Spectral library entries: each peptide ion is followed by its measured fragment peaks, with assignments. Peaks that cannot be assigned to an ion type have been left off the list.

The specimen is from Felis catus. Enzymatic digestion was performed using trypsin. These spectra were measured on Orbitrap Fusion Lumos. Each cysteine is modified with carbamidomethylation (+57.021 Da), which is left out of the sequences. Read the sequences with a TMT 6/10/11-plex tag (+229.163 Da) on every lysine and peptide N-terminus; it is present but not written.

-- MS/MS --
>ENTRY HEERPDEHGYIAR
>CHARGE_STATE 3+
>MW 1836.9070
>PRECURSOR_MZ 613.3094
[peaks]
110.071 → 23 <imm(H)>
136.075 → 10 <imm(Y)>
158.092 → 11 <y1-NH3>
175.118 → 54 <y1>
230.169 → 38 <whole tag>
367.226 → 20 <b1>
391.211 → 13 <b4++>
496.268 → 28 <b2>
497.249 → 100 <b6++>
561.769 → 21 <b7++>
579.320 → 27 <y5>
607.304 → 24 <y10++>
607.632 → 46 <prec-NH3+++>
625.315 → 16 <b3>
630.302 → 18 <b8++>
658.809 → 44 <b9++>
671.824 → 59 <y11++>
716.380 → 30 <y6>
740.339 → 52 <b10++>
796.881 → 13 <b11++>
845.421 → 57 <y7>
960.450 → 14 <y8>
1057.500 → 24 <y9>
Conf.: confident, 99%

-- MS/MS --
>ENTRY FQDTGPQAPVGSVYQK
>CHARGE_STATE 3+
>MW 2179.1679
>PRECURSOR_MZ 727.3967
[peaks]
136.076 → 8 <imm(Y)>
155.081 → 4 <int GP>
169.097 → 3 <int AP>
169.133 → 24 <int PV-CO>
197.128 → 12 <int PV>
226.119 → 30 <int PQ>
230.170 → 28 <whole tag>
244.130 → 3 <int VGS>
254.150 → 10 <int PVG>
283.140 → 6 <int GPQ>
325.187 → 3 <int APVG>
334.203 → 5 <y3++>
341.183 → 8 <int PVGS>
376.276 → 45 <y1>
377.239 → 5 <b1>
440.251 → 2 <int PVGSV>
486.324 → 2 <y2-H2O>
487.308 → 9 <y2-NH3>
504.335 → 39 <y2>
505.297 → 10 <b2>
553.824 → 12 <y8++>
589.344 → 3 <y9++>
603.313 → 2 <int PVGSVY>
620.324 → 34 <b3>
667.398 → 86 <y3>
693.376 → 4 <a4>
703.359 → 3 <b4-H2O>
721.372 → 35 <b4>
750.396 → 2 <a5>
760.383 → 12 <b5-H2O>
766.467 → 17 <y4>
778.393 → 100 <b5>
835.484 → 2 <y5-H2O>
853.499 → 14 <y5>
875.450 → 2 <b6>
910.520 → 52 <y6>
975.510 → 13 <a7>
991.573 → 2 <y7-H2O>
1003.505 → 52 <b7>
1009.587 → 11 <y7>
1046.546 → 13 <a8>
1057.519 → 3 <b8-NH3>
1074.542 → 58 <b8>
1088.631 → 5 <y8-H2O>
1106.640 → 51 <y8>
1177.674 → 5 <y9>
Conf.: confident, 99%